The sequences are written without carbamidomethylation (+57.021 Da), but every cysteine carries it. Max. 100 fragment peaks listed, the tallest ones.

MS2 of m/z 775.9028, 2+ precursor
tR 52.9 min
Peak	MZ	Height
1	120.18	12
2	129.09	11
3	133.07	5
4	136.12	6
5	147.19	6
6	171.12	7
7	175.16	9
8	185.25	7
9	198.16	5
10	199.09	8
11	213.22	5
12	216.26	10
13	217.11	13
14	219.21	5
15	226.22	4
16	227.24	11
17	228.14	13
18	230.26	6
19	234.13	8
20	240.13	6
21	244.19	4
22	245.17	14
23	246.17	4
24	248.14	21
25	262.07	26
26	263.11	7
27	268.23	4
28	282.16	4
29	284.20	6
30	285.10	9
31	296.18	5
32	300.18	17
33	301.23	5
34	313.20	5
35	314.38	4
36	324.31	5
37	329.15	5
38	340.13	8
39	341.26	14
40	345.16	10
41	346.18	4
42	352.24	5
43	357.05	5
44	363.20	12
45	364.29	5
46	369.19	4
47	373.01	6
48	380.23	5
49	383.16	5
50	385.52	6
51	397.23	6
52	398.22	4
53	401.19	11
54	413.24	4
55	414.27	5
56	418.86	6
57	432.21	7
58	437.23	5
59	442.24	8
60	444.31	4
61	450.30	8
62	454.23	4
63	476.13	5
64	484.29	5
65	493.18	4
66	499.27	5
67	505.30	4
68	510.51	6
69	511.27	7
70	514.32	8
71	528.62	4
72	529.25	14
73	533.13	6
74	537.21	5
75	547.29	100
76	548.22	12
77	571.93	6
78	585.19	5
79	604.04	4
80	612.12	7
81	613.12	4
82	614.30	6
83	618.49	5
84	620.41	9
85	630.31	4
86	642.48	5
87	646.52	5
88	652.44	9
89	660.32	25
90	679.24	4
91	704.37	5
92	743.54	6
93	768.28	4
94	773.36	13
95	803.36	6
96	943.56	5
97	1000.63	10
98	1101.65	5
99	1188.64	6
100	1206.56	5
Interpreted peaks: 147.19 y1; 248.14 y2; 547.29 y5; 660.32 y6; 773.36 y7; 943.56 y9; 1000.63 y10; 262.07 b2; 129.09 y1-18; 529.25 y5-18; 244.19 b2-18; 245.17 b2-17; 234.13 a2; 345.16 b3-18 or y3-18; 363.20 y3 or b3; 450.30 y4 or b4; 548.22 y5 M+1
Possible identities:
#1 FNTSTGGLLLPSDTK: very high
Modified residues: none; Formula: C68H111N17O24; Monoisotopic mass: 1549.7988 Da; Backbone bonds with an ion: 8 of 14; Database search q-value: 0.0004; Protein: X-ray repair cross-complementing protein 6 (XRCC6, P12956); Organism: Homo sapiens; Observed mass: 1549.791 Da; Termini: one end was not made by the enzyme; Stretches of unproven order: F1-N2, T3-T5, G7-L8, P11-D13

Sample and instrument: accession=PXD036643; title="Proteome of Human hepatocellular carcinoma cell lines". Material from Homo sapiens was analysed. Sample details: run type: fraction series; strain: HCCLM3; material: cultured cells; health: hepatocellular carcinoma; medium: DMEM with 10% fetal bovine serum; extract: whole-cell lysate tryptic peptides, high-pH reversed-phase fractionated; fraction: 5. Protein cleavage by trypsin. For these measurements the instrument was Q Exactive HF and fragmentation was done by HCD. Fragment tolerance: 0.5 m/z.